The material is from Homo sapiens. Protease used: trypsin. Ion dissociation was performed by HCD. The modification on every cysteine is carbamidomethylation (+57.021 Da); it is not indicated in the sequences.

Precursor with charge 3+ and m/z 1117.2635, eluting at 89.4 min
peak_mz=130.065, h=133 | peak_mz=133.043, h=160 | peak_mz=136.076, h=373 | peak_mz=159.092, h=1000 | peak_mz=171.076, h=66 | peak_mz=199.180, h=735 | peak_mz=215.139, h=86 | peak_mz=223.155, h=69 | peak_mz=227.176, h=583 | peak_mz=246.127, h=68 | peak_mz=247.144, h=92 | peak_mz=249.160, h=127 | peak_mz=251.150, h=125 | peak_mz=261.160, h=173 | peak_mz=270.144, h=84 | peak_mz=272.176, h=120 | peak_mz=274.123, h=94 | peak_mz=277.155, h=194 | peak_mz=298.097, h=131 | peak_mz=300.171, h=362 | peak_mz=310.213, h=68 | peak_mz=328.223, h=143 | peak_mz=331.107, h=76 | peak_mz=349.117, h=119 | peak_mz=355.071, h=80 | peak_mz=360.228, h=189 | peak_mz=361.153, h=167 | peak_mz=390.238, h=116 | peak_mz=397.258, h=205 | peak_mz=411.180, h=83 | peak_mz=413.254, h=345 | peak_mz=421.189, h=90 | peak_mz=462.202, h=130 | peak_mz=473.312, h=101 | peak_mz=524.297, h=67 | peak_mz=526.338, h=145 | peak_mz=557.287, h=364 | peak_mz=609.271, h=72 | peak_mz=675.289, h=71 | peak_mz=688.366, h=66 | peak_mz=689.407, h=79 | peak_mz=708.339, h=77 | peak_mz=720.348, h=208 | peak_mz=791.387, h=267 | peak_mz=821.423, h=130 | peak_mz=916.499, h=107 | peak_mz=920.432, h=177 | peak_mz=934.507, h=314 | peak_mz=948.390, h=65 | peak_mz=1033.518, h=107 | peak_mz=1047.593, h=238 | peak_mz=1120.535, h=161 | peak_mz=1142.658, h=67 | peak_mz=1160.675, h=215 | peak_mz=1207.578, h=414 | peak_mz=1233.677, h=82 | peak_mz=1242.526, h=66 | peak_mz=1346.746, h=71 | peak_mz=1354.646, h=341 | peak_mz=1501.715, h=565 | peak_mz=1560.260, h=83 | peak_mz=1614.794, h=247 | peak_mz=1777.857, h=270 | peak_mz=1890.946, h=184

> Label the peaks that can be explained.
{"397.258": "y3+", "557.287": "y4+", "720.348": "y5+", "791.387": "y6+", "920.432": "y7+", "1033.518": "y8+", "1207.578": "y10+", "1354.646": "y11+", "1501.715": "y12+", "1614.794": "y13+", "1777.857": "y14+", "1890.946": "y15+", "227.176": "b2+", "328.223": "b3+", "688.366": "b6+", "934.507": "b8+", "1047.593": "b9+", "1160.675": "b10+", "1346.746": "b11+", "310.213": "b3-H2O+", "916.499": "b8-H2O+", "1142.658": "b10-H2O+", "199.180": "a2+", "215.139": "internal-LT", "223.155": "internal-HI-CO", "246.127": "internal-CL-CO", "247.144": "internal-FV", "249.160": "internal-LY-CO", "251.150": "internal-HI", "261.160": "internal-LF", "272.176": "internal-LW-CO", "274.123": "internal-CL", "277.155": "internal-LY", "298.097": "internal-CH", "300.171": "internal-LW", "331.107": "internal-TSC-H2O", "349.117": "internal-TSC", "360.228": "internal-LFV", "361.153": "internal-SCL", "390.238": "internal-LLY", "411.180": "internal-CHI", "413.254": "internal-LLW", "421.189": "internal-CLF", "462.202": "internal-LTSC", "473.312": "internal-LFVL", "526.338": "internal-LLWL", "133.043": "Imm-C(cam)", "136.076": "Imm-Y", "159.092": "Imm-W"}

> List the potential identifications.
{"LLTSCLFVLLWLLYIFFSSLEAYCHIK": 0.99}

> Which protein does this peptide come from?
Sodium/calcium exchanger 1 (SLC8A1, P32418), residues 945 to 971.